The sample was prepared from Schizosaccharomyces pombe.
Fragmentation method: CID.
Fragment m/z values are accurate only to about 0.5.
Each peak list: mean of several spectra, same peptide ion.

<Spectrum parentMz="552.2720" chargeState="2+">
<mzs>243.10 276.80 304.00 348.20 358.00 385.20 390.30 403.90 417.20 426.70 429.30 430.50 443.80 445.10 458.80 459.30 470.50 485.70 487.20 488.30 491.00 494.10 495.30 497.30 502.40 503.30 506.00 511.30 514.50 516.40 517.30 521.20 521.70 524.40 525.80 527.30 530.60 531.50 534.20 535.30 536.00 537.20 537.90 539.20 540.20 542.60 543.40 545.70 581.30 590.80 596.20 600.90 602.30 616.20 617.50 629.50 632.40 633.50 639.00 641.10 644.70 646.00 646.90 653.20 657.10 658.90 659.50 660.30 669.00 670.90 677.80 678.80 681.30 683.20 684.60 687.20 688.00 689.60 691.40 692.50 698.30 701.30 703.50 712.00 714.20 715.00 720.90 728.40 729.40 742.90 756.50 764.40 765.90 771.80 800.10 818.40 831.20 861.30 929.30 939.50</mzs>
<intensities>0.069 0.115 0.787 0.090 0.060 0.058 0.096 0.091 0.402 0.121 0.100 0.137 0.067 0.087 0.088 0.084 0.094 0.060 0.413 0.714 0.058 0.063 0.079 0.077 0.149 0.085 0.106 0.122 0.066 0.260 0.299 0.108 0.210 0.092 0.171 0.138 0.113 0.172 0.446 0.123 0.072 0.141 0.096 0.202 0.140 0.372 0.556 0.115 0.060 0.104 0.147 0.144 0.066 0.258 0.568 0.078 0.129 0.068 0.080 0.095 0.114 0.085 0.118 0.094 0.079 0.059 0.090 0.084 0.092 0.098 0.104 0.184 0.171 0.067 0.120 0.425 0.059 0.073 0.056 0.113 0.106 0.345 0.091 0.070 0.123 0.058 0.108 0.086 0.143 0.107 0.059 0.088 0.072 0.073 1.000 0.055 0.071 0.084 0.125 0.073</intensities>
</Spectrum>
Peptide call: Q(-17.03)DLFEAIER
Match confidence: fairly high, 95%
Modifications: cyclisation to pyroglutamate on Q1; Explained intensity: 35%; Bonds covered: 6 of 8; Protein: Catalase (cta1, P55306); Residues: 249-257; Species: Schizosaccharomyces pombe
Peak assignments:
mz,ion
304.00,y2
417.20,y3
488.30,y4
617.50,y5
764.40,y6
487.20,b4
616.20,b5
687.20,b6
800.10,b7
929.30,b8
543.40,precursor-H2O++